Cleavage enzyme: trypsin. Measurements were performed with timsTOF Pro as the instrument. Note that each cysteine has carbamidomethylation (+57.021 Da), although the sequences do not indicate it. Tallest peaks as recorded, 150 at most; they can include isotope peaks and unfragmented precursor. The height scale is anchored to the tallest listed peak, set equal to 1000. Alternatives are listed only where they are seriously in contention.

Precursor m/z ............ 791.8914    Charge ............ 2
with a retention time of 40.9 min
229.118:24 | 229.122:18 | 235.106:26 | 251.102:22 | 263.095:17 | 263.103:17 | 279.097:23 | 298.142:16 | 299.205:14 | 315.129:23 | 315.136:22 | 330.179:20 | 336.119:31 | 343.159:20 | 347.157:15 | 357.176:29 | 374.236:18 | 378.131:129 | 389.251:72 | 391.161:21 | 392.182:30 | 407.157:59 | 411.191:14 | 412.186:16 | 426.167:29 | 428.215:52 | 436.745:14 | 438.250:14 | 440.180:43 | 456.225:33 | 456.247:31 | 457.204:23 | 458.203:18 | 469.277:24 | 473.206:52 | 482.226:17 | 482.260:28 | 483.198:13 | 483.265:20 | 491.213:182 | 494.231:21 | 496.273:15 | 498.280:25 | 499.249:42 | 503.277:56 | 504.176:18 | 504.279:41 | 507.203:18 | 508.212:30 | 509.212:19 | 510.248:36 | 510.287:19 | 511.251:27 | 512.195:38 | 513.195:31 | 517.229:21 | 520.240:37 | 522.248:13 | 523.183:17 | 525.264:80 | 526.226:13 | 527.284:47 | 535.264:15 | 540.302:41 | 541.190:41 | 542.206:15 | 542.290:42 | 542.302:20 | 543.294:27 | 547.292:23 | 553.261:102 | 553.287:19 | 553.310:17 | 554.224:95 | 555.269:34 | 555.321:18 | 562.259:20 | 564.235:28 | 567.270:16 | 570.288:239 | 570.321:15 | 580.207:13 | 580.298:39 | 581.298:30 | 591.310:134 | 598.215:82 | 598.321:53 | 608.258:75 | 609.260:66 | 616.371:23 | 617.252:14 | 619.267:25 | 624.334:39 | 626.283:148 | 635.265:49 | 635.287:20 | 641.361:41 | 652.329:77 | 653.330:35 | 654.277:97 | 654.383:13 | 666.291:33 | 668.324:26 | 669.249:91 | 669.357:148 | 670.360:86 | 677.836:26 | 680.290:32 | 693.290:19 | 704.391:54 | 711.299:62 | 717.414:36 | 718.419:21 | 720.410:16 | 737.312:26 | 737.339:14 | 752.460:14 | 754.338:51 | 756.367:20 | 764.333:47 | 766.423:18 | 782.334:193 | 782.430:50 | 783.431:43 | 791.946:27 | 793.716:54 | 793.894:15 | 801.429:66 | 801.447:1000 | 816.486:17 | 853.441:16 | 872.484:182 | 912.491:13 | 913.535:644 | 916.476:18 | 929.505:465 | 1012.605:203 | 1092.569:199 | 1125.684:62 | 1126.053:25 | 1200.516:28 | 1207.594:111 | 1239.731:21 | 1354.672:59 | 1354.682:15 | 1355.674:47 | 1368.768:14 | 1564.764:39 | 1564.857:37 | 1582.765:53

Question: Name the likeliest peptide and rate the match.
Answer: LDFDYGAPLSDTLR [high, 99%]

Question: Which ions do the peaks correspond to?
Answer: 229.118 b2 | 235.106 internal DF-28 | 251.102 internal DY-28 | 263.103 internal DF | 279.097 internal DY | 336.119 internal DYG | 378.131 internal DFD | 389.251 y3 | 407.157 internal DYGA | 426.167 internal FDY | 436.745 y8^2+ | 456.247 y9-18^2+ | 473.206 b4-18 | 491.213 b4 | 541.190 internal DFDY | 591.310 y5 | 626.283 a5 | 654.277 b5 | 677.836 y12^2+ | 693.290 b6-18 | 704.391 y6 | 711.299 b6 | 754.338 a7 | 782.334 b7 | 801.447 y7 | 872.484 y8 | 929.505 y9 | 1092.569 y10 | 1207.594 y11 | 1354.672 y12 | 1355.674 y12 isotope | 1582.765 prec
Further peaks fit a co-eluting peptide: AAAENLVPVTLELGGK/2 at m/z 791.45, with 343.159 b4 | 457.204 b5 | 570.288 b6 | 616.371 y6 | 669.357 b7 | 717.414 y7 | 816.486 y8 | 913.535 y9 | 1012.605 y10 | 1125.684 y11 | 1239.731 y12 | 1368.768 y13